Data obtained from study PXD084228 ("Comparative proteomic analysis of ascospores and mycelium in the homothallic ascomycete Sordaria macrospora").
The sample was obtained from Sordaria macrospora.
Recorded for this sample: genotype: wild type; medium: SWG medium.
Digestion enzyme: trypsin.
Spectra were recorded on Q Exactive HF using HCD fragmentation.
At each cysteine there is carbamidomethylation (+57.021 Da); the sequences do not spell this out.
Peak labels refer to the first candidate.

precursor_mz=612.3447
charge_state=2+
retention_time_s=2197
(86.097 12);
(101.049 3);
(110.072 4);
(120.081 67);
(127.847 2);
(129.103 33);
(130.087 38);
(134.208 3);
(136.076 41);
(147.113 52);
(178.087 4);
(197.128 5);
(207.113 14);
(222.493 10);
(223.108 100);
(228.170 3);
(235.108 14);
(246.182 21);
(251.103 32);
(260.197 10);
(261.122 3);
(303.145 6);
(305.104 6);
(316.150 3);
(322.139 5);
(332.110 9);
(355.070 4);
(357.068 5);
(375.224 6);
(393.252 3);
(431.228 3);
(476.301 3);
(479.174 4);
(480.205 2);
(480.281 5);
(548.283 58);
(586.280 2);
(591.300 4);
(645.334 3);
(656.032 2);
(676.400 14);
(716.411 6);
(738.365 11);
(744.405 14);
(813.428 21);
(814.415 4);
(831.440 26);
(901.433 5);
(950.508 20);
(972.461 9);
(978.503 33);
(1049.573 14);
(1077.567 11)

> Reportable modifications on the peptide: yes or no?
No.

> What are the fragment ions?
* 147.11 = y1
* 246.18 = y2
* 393.25 = y3
* 480.28 = y4
* 676.40 = y6
* 548.28 = b4
* 645.33 = b5
* 744.41 = b6
* 831.44 = b7
* 978.50 = b8
* 1077.57 = b9
* 129.10 = y1-H2O
* 130.09 = y1-NH3
* 228.17 = y2-H2O
* 303.15 = b2-NH3
* 813.43 = b7-H2O
* 814.42 = b7-NH3
* 716.41 = a6
* 950.51 = a8
* 1049.57 = a9
* 197.13 = internal PV
* 207.11 = internal SF-CO
* 235.11 = internal SF
* 431.23 = internal PVSF
* 86.10 = immonium L/I
* 120.08 = immonium F
* 136.08 = immonium Y

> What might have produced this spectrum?
YRLDPVSFVK
Confidence: very high, 99%
Another precursor seems to contribute: SYAYFSEDLK (2+, m/z 611.79): b2 251.10, y2 260.20, b3 322.14, y3 375.22, y5 591.30, y6 738.37, y7 901.43, y8 972.46